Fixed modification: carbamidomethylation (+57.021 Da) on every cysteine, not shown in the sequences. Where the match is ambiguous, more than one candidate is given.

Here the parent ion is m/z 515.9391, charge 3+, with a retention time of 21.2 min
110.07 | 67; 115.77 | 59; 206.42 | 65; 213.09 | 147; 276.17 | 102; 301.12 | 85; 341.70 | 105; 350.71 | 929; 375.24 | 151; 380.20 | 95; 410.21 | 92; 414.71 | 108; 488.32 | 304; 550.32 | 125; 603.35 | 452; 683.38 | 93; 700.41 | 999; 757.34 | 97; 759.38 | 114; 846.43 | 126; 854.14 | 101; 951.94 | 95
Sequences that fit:
1. HKYVSGSSPDLVTR [probable]
Modified residues: none
Theoretical neutral mass: 1544.7947 Da
Neutral mass: 1544.795 Da
Order not fixed by the main ion series: H1-S7, T13-R14
Marked peaks:
110.07 | 67 (imm. H); 115.77 | 59 (n/a); 206.42 | 65 (n/a); 213.09 | 147 (internal PD); 276.17 | 102 (y2); 301.12 | 85 (n/a); 341.70 | 105 (y6-H2O 2+); 350.71 | 929 (y6 2+); 375.24 | 151 (y3); 380.20 | 95 (b7 2+); 410.21 | 92 (n/a); 414.71 | 108 (b8-H2O 2+); 488.32 | 304 (y4); 550.32 | 125 (n/a); 603.35 | 452 (y5); 683.38 | 93 (y6-NH3); 700.41 | 999 (y6); 757.34 | 97 (n/a); 759.38 | 114 (n/a); 846.43 | 126 (b8); 854.14 | 101 (n/a); 951.94 | 95 (n/a)

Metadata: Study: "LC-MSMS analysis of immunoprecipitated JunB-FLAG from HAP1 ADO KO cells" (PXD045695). Origin (species): Homo sapiens. Recorded for this sample: strain: HAP1; material: cells; genotype: ADO knockout, transfected with JUNB-FLAG plasmid; health: chronic myelogenous leukemia derived cell line; treatment: non-targeting control siRNA; dose: 25 nM siRNA; medium: IMDM; extract: JUNB-FLAG immunoprecipitation (Flag-Trap), Arg-C digest. Fragmentation by HCD; spectra measured on Orbitrap Eclipse.